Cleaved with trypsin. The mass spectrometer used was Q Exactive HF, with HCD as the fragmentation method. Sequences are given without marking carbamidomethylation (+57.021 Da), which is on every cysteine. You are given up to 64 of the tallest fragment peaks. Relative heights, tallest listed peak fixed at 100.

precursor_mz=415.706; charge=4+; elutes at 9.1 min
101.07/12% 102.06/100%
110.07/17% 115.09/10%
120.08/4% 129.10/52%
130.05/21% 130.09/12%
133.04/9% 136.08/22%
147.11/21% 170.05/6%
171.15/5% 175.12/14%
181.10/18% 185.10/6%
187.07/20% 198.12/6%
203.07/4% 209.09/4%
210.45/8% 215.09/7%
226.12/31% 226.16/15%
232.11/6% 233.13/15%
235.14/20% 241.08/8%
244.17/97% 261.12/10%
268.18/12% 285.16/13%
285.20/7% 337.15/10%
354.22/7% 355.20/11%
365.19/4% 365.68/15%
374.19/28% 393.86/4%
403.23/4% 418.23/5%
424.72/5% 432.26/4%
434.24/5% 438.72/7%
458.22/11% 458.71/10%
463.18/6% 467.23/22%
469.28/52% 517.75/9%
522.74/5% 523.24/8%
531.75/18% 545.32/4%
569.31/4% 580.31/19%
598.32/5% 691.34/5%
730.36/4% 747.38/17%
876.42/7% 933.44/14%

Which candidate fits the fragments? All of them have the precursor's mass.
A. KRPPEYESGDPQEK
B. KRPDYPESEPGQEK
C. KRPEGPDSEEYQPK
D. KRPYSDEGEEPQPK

Choose D, KRPYSDEGEEPQPK.

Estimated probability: 99%
Peak identities: 101.07: Q immonium, 102.06: E immonium, 129.10: y1-H2O, 130.09: y1-NH3, 136.08: Y immonium, 147.11: y1, 187.07: internal EG, 198.12: internal PQ-CO, 203.07: internal SD, 226.12: internal PQ, 226.16: y2-H2O, 233.13: internal PY-CO, 235.14: y4 2+, 244.17: y2, 261.12: internal PY, 268.18: b2-NH3, 285.20: b2, 354.22: y3-H2O, 355.20: y3-NH3, 365.19: b6-H2O 2+, 365.68: b6-NH3 2+, 374.19: b6 2+, 438.72: b7 2+, 458.22: b8-H2O 2+, 458.71: b8-NH3 2+, 463.18: internal PYSD, 467.23: b8 2+, 469.28: y4, 522.74: b9-H2O 2+, 523.24: b9-NH3 2+, 531.75: b9 2+, 545.32: b4, 580.31: y5-H2O, 598.32: y5, 730.36: b6-NH3, 747.38: b6, 876.42: b7, 933.44: b8